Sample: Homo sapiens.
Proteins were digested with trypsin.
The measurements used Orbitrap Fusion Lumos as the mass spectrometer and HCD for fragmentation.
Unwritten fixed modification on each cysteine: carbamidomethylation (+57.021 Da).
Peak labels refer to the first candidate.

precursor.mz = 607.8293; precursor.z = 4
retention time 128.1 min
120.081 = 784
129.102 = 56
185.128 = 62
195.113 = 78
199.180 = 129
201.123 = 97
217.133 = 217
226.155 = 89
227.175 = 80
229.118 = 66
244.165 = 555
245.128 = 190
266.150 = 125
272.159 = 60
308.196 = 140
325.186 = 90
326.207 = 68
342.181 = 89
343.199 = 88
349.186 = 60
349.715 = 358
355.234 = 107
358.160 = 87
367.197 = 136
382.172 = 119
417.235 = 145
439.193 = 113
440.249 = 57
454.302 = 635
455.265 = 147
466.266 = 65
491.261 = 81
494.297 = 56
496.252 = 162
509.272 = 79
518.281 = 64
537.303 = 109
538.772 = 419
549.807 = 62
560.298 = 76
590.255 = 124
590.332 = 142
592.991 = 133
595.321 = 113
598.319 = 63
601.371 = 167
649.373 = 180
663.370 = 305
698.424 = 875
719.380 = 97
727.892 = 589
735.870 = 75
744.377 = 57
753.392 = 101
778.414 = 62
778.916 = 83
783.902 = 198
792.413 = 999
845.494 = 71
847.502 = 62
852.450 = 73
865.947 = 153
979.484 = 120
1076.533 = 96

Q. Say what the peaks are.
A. 244.17 is y2 +PK, 454.30 is y4 +PL, 601.37 is y5 +F, 698.42 is y6 +P, 349.72 is y6(2+), 845.49 is y7 +F, 227.18 is b2 +LL, 355.23 is b3 +Q, 847.50 is b7, 549.81 is b9(2+) +HN, 663.37 is b11(2+) +NL, 727.89 is b12(2+) +E, 792.41 is b13(2+) +E, 865.95 is b14(2+) +F, 129.10 is y1-H2O, 226.16 is y2-H2O, 598.32 is b10-NH3(2+), 719.38 is b12-NH3(2+), 783.90 is b13-NH3(2+), 199.18 is a2, 217.13 is int(FP-CO), 245.13 is int(FP), 308.20 is int(PLP), 342.18 is int(PFP), 455.27 is int(PFPL), 120.08 is imm(F)

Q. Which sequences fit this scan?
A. LLQLHLEHNNLEEFPFPLPK
Probability: 99%